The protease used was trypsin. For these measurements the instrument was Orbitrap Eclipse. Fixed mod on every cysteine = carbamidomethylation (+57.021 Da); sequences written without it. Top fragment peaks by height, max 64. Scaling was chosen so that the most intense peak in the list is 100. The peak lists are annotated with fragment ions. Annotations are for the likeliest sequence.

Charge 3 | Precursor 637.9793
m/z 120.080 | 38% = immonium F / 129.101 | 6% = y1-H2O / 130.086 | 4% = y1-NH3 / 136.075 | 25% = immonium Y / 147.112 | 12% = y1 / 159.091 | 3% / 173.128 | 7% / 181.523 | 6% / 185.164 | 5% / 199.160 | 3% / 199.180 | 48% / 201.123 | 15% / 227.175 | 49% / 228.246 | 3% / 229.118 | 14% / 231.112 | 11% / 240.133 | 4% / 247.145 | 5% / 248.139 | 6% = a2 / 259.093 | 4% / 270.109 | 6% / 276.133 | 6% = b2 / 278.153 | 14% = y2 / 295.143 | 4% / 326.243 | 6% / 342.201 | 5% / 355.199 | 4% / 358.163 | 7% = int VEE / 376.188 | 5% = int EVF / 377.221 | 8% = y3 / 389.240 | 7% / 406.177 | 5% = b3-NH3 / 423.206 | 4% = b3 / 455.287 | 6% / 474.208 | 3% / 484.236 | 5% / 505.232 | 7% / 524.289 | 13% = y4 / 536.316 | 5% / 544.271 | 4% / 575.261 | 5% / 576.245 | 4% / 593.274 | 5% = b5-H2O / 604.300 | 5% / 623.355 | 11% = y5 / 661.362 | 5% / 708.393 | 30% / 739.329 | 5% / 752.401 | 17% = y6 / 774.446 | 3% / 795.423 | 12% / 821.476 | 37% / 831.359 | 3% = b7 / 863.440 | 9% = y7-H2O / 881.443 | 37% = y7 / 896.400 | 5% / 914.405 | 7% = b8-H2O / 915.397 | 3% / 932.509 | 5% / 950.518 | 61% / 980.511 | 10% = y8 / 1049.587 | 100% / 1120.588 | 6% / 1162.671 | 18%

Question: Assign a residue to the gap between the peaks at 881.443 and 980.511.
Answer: Here the gap is 99.068, a match for valine (V) with its residue mass of 99.068.

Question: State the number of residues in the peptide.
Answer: 16 residues long.

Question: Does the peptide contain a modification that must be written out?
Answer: Negative.

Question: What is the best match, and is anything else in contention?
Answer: QFFSTYGTVEEVFVMK (0.99)

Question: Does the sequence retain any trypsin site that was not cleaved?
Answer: No, none.

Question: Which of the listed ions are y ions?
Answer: y1, y2, y3, y4, y5, y6, y7 and y8.